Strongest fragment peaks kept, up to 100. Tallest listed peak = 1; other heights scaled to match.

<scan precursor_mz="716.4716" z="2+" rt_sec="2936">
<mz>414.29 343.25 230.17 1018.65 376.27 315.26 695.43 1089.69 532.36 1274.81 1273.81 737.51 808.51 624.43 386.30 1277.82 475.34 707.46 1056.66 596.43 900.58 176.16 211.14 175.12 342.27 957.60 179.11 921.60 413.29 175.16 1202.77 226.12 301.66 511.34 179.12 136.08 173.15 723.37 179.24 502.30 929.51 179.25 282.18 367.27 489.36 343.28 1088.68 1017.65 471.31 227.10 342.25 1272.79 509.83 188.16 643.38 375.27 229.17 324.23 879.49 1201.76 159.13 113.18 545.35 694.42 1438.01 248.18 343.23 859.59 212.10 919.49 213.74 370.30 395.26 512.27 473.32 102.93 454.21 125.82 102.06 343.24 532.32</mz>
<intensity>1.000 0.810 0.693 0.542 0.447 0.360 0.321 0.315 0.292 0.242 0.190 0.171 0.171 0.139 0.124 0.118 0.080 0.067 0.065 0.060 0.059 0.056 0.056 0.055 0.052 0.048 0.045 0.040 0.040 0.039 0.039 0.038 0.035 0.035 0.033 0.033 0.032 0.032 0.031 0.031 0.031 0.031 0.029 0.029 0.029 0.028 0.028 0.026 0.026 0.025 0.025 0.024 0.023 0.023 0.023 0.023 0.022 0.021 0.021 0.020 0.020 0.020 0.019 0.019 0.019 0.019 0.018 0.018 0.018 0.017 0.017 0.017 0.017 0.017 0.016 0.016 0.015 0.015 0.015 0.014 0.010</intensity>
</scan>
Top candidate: [TMT6plex]-IAPIIYGVK[TMT6plex]
Assignment confidence: 99%
Modifications: a TMT 6/10/11-plex tag on the N-terminus and a TMT 6/10/11-plex tag on K9
Calculated mass: 1430.9267 Da
Error: +1.4 ppm
Share of listed intensity explained: 76%
Cleavages seen: 8 of 8
Protein match: Uracil permease (DQK91_11475, A0A6P1ZGP3)
Location: 70-78
Precursor neutral mass: 1430.929 Da
Termini: one end was not made by the enzyme
Stretches of unproven order: none
Ion assignments: {"y1": 376.27, "y2": 475.34, "y3": 532.36, "y4": 695.43, "y5": 808.51, "y6": 921.60, "y7": 1018.65, "y7 2+": 509.83, "y8": 1089.69, "y8 2+": 545.35, "b1": 343.25, "b2": 414.29, "b3": 511.34, "b4": 624.43, "b5": 737.51, "b6": 900.58, "b7": 957.60, "b8": 1056.66, "a1": 315.26, "a2": 386.30, "a4": 596.43, "internal PI": 211.14, "internal API": 282.18, "internal PII": 324.23, "internal APII": 395.26, "internal PIIYGV": 643.38, "immonium Y": 136.08, "whole tag": 230.17}

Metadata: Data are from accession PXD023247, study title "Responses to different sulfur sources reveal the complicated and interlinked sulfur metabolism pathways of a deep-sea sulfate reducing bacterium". Species: Oceanidesulfovibrio marinus. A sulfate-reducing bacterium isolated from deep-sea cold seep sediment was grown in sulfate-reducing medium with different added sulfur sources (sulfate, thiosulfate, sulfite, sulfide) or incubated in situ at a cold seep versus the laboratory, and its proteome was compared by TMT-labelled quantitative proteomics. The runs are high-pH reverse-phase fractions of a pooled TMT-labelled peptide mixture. Conditions of this sample: run type: fraction series; strain: CS1; material: cells. The proteins had been digested by trypsin. Note that the data were acquired on Q Exactive Plus with HCD fragmentation.